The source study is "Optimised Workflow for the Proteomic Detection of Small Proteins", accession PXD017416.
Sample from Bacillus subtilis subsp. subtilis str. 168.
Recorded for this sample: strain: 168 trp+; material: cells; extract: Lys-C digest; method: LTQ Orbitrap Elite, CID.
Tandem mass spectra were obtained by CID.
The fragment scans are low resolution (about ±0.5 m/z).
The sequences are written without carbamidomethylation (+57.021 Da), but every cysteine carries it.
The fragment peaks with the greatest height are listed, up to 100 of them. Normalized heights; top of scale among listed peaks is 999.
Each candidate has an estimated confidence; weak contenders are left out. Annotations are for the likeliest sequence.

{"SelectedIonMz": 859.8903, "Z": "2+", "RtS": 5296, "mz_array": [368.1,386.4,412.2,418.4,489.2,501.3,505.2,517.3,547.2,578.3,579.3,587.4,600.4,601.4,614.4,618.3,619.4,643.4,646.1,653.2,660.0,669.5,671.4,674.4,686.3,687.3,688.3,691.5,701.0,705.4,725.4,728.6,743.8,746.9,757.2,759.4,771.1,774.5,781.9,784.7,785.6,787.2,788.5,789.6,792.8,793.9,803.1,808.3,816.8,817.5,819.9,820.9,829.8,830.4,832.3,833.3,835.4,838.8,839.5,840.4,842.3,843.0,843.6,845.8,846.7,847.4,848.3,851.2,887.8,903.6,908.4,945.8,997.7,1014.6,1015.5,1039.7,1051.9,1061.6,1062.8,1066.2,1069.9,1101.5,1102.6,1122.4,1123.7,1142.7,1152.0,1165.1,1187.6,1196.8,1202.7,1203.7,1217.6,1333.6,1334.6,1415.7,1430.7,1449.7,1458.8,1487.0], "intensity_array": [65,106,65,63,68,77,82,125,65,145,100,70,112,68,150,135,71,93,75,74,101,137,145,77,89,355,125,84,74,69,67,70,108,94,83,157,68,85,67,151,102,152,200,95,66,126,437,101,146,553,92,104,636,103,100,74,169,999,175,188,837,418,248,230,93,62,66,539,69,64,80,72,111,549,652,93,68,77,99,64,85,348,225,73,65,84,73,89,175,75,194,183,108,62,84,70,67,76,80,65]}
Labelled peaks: b4-H2O = 368.1, b4 = 386.4, a5 = 489.2, b5 = 517.3, y5 = 578.3, b6-H2O = 600.4, b6 = 618.3, b6 isotope = 619.4, y6-NH3 = 674.4, b7-H2O = 687.3, b7-H2O isotope = 688.3, y6 = 691.5, b7 = 705.4, y7 = 788.5, y7 isotope = 789.6, y15++ = 803.1, precursor-H2O++ = 851.2, y9 = 1014.6, y10 = 1101.5, y10 isotope = 1102.6, b11-H2O = 1123.7, y11 = 1202.7, y11 isotope = 1203.7, y12 = 1333.6, y13-H2O = 1430.7
Possible peptides:
1. (+43.01)-AGVDMTSPEPIEAACK: favoured, 75%
Measured neutral mass: 1717.766 Da